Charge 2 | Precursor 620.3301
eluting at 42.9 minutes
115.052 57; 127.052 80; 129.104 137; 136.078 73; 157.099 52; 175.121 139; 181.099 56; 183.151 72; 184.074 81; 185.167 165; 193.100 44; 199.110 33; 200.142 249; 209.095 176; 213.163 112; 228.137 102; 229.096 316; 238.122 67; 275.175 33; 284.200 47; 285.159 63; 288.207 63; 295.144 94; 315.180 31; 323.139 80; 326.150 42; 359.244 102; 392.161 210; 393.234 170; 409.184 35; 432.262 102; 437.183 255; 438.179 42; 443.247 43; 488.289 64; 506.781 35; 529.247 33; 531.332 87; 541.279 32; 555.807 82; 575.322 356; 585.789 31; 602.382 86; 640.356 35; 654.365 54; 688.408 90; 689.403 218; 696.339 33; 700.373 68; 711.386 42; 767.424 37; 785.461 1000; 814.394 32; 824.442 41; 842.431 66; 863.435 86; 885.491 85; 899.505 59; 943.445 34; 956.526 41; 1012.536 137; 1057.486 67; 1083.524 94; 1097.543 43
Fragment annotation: y1 +R (175.121) | y2 +I (288.207) | y3 +A (359.244) | y4 +E (488.289) | y5 +S (575.322) | y6 +I (688.408) | y7 +P (785.461) | y7++ (393.234) | y8 +N (899.505) | y9 +G (956.526) | y11++ +PG (555.807) | b2-H2O (209.095) | b4-H2O (323.139) | b5-H2O (437.183) | a2 (199.110) | internal GG (115.052) | internal GGN (229.096) | internal PGGN (326.150)
Proposed sequence: EPGGNPISEAIR (confidence 0.99)
Chemical formula: C52H86N16O19
Backbone bonds with an ion: 10 of 11
Measured neutral mass: 1238.646 Da
Order not fixed by the main ion series: P2-G3
Likely co-fragmented peptide: NIGIMAHIDAGK [z=2] - b2 (228.137) | y3 (275.175) | b3 (285.159) | y7 (711.386) | y8 (842.431) | y10 (1012.536)

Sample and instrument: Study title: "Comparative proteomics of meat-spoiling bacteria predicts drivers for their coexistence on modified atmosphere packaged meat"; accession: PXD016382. Sample details: material: bacterial cells; medium: meat simulation medium; time: exponential growth phase. The digest was prepared with trypsin. Mass spectrometer: Q Exactive HF-X. Fragmentation method: HCD.